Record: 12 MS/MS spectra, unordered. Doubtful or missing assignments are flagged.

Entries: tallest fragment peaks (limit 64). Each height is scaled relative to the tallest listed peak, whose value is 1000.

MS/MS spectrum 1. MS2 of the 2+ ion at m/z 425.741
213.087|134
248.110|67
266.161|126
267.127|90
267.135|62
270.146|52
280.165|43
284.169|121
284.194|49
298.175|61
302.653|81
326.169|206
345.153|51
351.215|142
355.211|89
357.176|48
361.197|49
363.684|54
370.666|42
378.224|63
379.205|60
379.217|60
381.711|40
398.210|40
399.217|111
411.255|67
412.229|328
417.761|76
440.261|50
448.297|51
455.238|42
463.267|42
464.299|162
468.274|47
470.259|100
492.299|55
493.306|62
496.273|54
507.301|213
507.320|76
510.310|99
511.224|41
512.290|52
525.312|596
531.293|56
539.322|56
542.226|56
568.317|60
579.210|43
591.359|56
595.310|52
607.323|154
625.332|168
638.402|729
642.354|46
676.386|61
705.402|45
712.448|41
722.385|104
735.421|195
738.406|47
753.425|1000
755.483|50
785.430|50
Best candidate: PDIIGAHK
Certainty: high
Intensity explained: 52%
Residues whose order the peaks leave open: H7-K8
What each peak is: 213.09 = b2+; 266.16 = y2-H2O+; 284.17 = y2+; 284.19 = int(IIG); 298.18 = a3+; 326.17 = b3+; 355.21 = y3+; 379.21 = int(IGAH); 412.23 = y4+; 496.27 = b5+; 525.31 = y5+; 638.40 = y6+; 735.42 = y7-H2O+; 753.43 = y7+

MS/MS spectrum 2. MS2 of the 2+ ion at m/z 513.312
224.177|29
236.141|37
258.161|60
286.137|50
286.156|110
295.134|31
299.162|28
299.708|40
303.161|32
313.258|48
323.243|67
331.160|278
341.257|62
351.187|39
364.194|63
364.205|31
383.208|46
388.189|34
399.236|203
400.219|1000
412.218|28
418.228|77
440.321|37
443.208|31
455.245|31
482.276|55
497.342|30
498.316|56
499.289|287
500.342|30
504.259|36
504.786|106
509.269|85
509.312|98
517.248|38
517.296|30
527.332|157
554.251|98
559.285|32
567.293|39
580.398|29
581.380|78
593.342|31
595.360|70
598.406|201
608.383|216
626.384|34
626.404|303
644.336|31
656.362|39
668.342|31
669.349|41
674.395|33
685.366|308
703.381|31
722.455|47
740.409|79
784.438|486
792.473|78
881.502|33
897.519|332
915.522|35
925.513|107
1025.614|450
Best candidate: KLVWVPS[Dehydrated]SK
Certainty: low
Other possibilities: KLVWVPSS[Dehydrated]K (very low)
Localization is not certain.
What each peak is (top candidate): 224.18 = b2-H2O+; 258.16 = int(VW-CO); 286.14 = y3-NH3+; 286.16 = int(VW); 303.16 = y3+; 313.26 = a3+; 323.24 = b3-H2O+; 341.26 = b3+; 383.21 = int(WVP); 399.24 = int(LVW); 400.22 = y4+; 482.28 = int(VWVP); 499.29 = y5+; 527.33 = b4+; 598.41 = a5+; 608.38 = b5-H2O+; 626.40 = b5+; 668.34 = y6-NH3+; 685.37 = y6+; 784.44 = y7+; 792.47 = b7+; 897.52 = y8+; 1025.61 = precursor+

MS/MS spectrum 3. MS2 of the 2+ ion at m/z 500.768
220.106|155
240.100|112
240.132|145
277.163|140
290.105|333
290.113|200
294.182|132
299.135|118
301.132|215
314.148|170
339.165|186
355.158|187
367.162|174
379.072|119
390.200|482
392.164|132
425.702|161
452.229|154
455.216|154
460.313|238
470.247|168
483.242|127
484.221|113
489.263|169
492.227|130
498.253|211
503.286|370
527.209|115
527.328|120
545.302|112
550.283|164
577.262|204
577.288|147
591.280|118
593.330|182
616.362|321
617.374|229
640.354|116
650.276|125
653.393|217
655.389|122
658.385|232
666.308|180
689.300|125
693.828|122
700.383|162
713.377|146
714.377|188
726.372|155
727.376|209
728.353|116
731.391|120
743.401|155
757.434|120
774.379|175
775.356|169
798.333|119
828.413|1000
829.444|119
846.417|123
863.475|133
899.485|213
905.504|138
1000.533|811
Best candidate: TVS[Dehydrated]DLIDQK
Certainty: low
Other possibilities: TVSD[Dehydrated]LIDQK (very low); T[Dehydrated]VSDLIDQK (very low)
Localization is not certain.
What each peak is (top candidate): 367.16 = b4-H2O+; 390.20 = y3+; 498.25 = b5+; 503.29 = y4+; 593.33 = b6-H2O+; 616.36 = y5+; 713.38 = y6-H2O+; 714.38 = y6-NH3+; 726.37 = b7+; 731.39 = y6+; 899.49 = y8+; 1000.53 = precursor+

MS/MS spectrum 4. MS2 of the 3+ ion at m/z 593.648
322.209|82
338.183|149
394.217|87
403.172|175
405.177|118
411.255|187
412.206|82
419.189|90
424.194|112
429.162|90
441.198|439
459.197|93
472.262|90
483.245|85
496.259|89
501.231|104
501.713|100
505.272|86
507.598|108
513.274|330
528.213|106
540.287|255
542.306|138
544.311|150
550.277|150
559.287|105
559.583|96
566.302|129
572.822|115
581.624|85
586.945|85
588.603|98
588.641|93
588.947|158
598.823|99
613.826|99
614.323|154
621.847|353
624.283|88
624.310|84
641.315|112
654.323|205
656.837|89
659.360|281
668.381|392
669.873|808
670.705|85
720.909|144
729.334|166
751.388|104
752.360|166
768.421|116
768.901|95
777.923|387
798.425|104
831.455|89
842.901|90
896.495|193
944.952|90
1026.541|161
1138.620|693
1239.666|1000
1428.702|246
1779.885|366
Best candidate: ELDT[Dehydrated]VTLEDIKEHVR
Certainty: low
Other possibilities: ELD[Dehydrated]TVTLEDIKEHVR (very low); E[Dehydrated]LDTVTLEDIKEHVR (very low)
Localization is not certain.
What each peak is (top candidate): 394.22 = y3-NH3+; 441.20 = b4+; 513.27 = y8++; 540.29 = y4+; 641.32 = b6+; 668.38 = y5+; 669.87 = y11++; 768.90 = y13++; 896.50 = y7+; 1138.62 = y9+

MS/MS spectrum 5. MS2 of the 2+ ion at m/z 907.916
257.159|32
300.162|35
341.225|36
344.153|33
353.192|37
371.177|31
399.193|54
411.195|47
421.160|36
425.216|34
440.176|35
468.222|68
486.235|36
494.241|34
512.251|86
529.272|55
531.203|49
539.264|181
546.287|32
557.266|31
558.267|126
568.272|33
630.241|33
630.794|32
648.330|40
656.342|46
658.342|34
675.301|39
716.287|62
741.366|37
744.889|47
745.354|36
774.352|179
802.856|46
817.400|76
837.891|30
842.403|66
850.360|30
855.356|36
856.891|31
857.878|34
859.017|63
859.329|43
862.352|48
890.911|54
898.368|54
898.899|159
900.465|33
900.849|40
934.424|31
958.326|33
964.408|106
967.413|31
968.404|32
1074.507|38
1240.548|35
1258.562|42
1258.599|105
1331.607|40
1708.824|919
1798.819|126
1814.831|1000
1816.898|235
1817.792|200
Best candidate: AAGAGASAPSTQATC[Carbamidomethyl]N[Deamidated]GPPK
Certainty: low
What each peak is: 341.23 = y3+; 399.19 = b6+; 468.22 = b7-H2O+; 486.24 = b7+; 529.27 = a8+; 539.26 = b8-H2O+; 557.27 = b8+; 741.37 = b10+; 774.35 = y7+; 842.40 = b11+; 898.90 = precursor-H2O++; 1074.51 = y10+; 1240.55 = y12-H2O+; 1258.56 = y12+

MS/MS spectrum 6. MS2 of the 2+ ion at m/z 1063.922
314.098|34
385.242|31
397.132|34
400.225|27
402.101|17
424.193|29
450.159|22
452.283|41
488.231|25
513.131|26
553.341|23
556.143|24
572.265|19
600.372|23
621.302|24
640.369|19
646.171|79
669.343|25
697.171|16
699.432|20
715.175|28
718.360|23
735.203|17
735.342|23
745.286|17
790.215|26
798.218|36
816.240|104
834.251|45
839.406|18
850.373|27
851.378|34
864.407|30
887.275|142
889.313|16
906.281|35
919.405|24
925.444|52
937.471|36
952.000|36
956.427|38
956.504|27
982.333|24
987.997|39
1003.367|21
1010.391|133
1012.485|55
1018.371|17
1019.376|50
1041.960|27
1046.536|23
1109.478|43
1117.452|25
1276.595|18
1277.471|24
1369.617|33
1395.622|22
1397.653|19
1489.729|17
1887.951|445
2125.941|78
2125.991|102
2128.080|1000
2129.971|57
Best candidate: C[Pyro-carbamidomethyl]EEEDSTALVC[Carbamidomethyl]DNGSGLC[Carbamidomethyl]K
Certainty: low
What each peak is: 402.10 = b3+; 513.13 = b4-H2O+; 621.30 = y6+; 646.17 = b5+; 715.18 = b6-H2O+; 735.34 = y7+; 816.24 = b7-H2O+; 834.25 = b7+; 850.37 = y8+; 887.28 = b8-H2O+; 1010.39 = y9+; 1018.37 = b9+; 1109.48 = y10+; 1117.45 = b10+; 1277.47 = b11+

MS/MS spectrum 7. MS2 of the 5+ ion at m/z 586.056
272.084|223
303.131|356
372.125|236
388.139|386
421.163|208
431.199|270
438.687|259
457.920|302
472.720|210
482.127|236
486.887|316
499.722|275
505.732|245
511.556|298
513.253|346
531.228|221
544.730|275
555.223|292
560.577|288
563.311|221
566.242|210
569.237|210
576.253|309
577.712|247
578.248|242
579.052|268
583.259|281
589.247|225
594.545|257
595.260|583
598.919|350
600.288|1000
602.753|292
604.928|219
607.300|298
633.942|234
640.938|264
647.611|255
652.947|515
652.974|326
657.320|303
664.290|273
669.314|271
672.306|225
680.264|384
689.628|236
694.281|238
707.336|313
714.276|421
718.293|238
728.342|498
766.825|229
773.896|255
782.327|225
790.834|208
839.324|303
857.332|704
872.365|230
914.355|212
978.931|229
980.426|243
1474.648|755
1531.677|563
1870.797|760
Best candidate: SEQHGSSSGLSSSYGQHGSGSH[Carbamidomethyl]QSSGHGR
Certainty: very low
Other possibilities: SEQHGSSSGLSSSYGQH[Carbamidomethyl]GSGSHQSSGHGR (very low)
Localization is not certain.
What each peak is (top candidate): 303.13 = int(QSS); 511.56 = y15+++; 513.25 = y5+; 583.26 = y6-NH3+; 600.29 = y6+; 652.95 = y19+++; 728.34 = y7+; 766.83 = y15++; 839.32 = b9-H2O+; 857.33 = b9+; 978.93 = y19++

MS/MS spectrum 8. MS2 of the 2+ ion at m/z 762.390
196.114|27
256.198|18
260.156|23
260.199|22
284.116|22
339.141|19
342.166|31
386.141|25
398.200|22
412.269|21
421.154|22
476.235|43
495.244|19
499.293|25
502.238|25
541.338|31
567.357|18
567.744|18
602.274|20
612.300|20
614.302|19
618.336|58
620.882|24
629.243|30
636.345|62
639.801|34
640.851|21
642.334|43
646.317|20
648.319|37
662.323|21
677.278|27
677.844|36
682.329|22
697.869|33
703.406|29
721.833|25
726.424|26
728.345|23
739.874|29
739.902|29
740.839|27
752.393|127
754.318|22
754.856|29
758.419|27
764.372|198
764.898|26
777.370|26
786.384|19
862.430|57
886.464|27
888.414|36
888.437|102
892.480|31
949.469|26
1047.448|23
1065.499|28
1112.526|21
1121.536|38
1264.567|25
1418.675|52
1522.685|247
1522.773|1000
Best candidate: [Carbamidomethyl]-LIQSHPESAEDLK
Certainty: very low
What each peak is: 256.20 = a2+; 260.20 = y2+; 499.29 = b4+; 502.24 = b9-NH3++; 618.34 = b5-H2O+; 636.35 = b5+; 662.32 = y6+; 862.43 = b7+; 888.44 = y8+; 949.47 = b8+; 1112.53 = y10+; 1264.57 = b11+

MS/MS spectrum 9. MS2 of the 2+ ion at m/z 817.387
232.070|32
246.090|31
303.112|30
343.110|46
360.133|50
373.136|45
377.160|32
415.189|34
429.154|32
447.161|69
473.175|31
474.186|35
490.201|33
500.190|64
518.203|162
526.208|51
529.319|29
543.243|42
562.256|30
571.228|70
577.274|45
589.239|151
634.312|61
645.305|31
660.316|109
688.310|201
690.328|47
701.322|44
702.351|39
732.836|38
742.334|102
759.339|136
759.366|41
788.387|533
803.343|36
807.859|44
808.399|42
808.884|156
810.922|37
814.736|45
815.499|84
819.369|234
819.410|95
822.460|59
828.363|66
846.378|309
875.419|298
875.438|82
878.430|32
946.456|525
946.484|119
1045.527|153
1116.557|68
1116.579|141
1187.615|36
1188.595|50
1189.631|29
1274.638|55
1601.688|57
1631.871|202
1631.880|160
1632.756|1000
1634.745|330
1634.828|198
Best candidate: C[Propionamide]GQSAAVASPGGSIDSR
Certainty: medium
What each peak is: 343.11 = b3-NH3+; 360.13 = b3+; 429.15 = b4-H2O+; 447.16 = b4+; 500.19 = b5-H2O+; 518.20 = b5+; 571.23 = b6-H2O+; 589.24 = b6+; 634.31 = y6+; 660.32 = a7+; 688.31 = b7+; 759.34 = b8+; 788.39 = y8+; 828.36 = b9-H2O+; 846.38 = b9+; 875.42 = y9+; 946.46 = y10+; 1045.53 = y11+; 1116.56 = y12+; 1187.62 = y13+; 1274.64 = y14+

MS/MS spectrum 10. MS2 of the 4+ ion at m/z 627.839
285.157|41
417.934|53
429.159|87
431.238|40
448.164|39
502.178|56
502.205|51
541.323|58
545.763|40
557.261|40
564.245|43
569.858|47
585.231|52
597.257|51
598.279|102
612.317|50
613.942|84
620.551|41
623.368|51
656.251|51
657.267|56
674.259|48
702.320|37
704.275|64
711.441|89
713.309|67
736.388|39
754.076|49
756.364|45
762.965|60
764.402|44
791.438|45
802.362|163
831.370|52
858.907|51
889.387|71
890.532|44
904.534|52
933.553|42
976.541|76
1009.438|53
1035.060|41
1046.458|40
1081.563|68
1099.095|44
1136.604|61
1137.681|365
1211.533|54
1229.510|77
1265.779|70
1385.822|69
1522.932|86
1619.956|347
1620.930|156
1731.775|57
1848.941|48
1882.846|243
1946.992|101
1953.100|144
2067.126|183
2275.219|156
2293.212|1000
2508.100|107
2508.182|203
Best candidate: SKPEN[Deamidated]SSSAPTGVKPVRPGAAAALSK
Certainty: fairly high
Intensity explained: 45%
Residues whose order the peaks leave open: S1-K2, P3-E4, S6-A9, G12-V13, P15-A23, S25-K26
What each peak is: 285.16 = int(AAAA); 557.26 = b5+; 564.25 = b12-NH3++; 711.44 = y15++; 713.31 = b7-H2O+; 889.39 = b9+; 976.54 = y21++; 1081.56 = b23++; 1137.68 = y12+; 1265.78 = y13+; 1522.93 = y16+; 1619.96 = y17+; 2067.13 = y22+; 2275.22 = b24+; 2293.21 = y24+

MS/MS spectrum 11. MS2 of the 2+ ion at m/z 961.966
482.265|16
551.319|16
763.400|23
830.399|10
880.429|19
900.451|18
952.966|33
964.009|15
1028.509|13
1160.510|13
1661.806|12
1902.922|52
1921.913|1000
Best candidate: YTASQAC[Carbamidomethyl]LQHPDVAAYK
Certainty: fairly high
Intensity explained: 11%
Residues whose order the peaks leave open: T2-L8, P11-D12, V13-K17
What each peak is: 551.32 = y5+; 763.40 = y7+; 880.43 = y16++; 900.45 = y8+; 952.97 = precursor-H2O++; 1028.51 = y9+; 1160.51 = b10+

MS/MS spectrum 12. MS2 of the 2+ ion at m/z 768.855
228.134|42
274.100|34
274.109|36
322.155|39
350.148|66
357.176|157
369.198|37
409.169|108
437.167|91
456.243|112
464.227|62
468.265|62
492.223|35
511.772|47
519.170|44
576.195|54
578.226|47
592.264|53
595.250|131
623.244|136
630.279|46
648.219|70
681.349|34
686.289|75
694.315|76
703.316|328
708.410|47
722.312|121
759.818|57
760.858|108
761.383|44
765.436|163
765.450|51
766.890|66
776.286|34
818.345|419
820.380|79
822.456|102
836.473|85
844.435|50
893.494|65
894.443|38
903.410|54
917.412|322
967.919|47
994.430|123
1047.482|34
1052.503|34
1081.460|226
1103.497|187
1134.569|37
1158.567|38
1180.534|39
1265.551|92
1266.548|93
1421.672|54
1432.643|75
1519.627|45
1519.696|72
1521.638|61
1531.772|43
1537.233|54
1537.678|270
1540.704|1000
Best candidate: NLEVSC[Carbamidomethyl]D[Methyl]LESGGSR
Certainty: very low
What each peak is: 228.13 = b2+; 357.18 = b3+; 456.24 = b4+; 592.26 = y6+; 686.29 = b6-NH3+; 703.32 = b6+; 994.43 = y9+; 1081.46 = y10+; 1180.53 = y11+

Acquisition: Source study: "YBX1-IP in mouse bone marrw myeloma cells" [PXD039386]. Species: Mus musculus. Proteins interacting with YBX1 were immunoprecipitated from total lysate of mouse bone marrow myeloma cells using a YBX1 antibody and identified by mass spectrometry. Conditions of this sample: material: bone marrow myeloma cells; treatment: immunoprecipitation with anti-YBX1 antibody; extract: YBX1 immunoprecipitate, in-gel trypsin digest. Digested with trypsin. Acquisition: CID on Q Exactive HF.